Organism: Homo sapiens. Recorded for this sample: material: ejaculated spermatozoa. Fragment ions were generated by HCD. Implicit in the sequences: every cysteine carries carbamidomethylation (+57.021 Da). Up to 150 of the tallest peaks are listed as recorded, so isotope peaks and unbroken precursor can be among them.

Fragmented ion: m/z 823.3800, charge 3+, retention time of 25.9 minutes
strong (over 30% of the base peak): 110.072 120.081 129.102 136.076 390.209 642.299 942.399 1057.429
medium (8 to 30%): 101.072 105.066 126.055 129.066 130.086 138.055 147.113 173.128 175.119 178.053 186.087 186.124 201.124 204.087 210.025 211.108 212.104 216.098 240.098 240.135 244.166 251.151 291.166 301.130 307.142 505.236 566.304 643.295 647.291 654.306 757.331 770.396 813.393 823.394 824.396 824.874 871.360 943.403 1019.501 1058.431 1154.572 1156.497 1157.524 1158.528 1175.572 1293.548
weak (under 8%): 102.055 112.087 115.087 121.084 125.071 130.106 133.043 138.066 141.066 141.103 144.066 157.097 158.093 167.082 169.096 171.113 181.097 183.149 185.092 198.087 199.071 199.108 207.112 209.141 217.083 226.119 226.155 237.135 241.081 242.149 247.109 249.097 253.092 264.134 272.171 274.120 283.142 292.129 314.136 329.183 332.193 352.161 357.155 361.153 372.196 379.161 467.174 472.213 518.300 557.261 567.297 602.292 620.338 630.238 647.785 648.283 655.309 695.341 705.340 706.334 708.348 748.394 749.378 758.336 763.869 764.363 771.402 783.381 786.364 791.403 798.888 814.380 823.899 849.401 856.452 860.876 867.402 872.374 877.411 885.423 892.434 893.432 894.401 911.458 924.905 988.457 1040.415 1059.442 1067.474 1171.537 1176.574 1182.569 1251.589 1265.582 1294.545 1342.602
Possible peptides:
- KGSFSIQYTYHVDANDHDQSR [almost certain, 99%]
Modified residues: none
Molecular formula: C106H154N32O37
Calculated monoisotopic mass: 2467.1153 Da
Intensity explained: 49%
Backbone bonds with an ion: 14 of 20
Species: Homo sapiens
Ion assignments:
* 175.12 = y1
* 390.21 = y3
* 505.24 = y4
* 642.30 = y5
* 757.33 = y6
* 379.16 = y6++
* 871.36 = y7
* 942.40 = y8
* 1057.43 = y9
* 1156.50 = y10
* 1293.55 = y11
* 647.29 = y11++
* 860.88 = y14++
* 924.91 = y15++
* 186.12 = b2
* 620.34 = b6
* 748.39 = b7
* 911.46 = b8
* 1175.57 = b10
* 763.87 = b13++
* 158.09 = y1-NH3
* 372.20 = y3-H2O
* 1040.42 = y9-NH3
* 169.10 = b2-NH3
* 173.13 = internal SI-CO
* 186.09 = internal AN
* 198.09 = internal QS-H2O
* 201.12 = internal SI
* 209.14 = internal HV-CO
* 216.10 = internal QS
* 237.14 = internal HV
* 242.15 = internal IQ
* 253.09 = internal DH
* 264.13 = internal QY-CO
* 292.13 = internal QY
* 301.13 = internal YH
* 329.18 = internal SIQ
* 352.16 = internal HVD
* 101.07 = imm. Q
* 110.07 = imm. H
* 112.09 = imm. R-NH3
* 120.08 = imm. F
* 136.08 = imm. Y
* 121.08 = imm. F 13C
* 758.34 = y6 13C
* 943.40 = y8 13C
* 1058.43 = y9 13C
* 1059.44 = y9 13C2
* 1176.57 = b10 13C
* 1294.55 = y11 13C